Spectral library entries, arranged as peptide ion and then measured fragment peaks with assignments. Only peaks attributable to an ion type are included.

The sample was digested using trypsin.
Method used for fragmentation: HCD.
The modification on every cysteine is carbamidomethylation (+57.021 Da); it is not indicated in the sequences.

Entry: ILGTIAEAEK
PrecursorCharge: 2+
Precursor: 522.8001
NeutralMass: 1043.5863
Mz: [147.112, 197.127, 199.180, 201.086, 215.139, 227.175, 254.150, 258.144, 272.125, 272.160, 276.155, 347.192, 367.234, 458.224, 476.236, 529.259, 547.271, 660.354, 761.405, 800.413, 818.424, 913.495, 931.505]
I: [9, 2, 76, 6, 2, 20, 7, 3, 3, 6, 2, 18, 3, 6, 13, 2, 24, 13, 6, 14, 100, 3, 23]
ion: ["y1", "internal-TI-H2O", "a2", "internal-AE", "internal-TI", "b2", "internal-LGT-H2O", "y2-H2O", "internal-AEA", "internal-LGT", "y2", "y3", "b4-H2O", "y4-H2O", "y4", "y5-H2O", "y5", "y6", "y7", "y8-H2O", "y8", "y9-H2O", "y9"]
Assignment confidence: 99%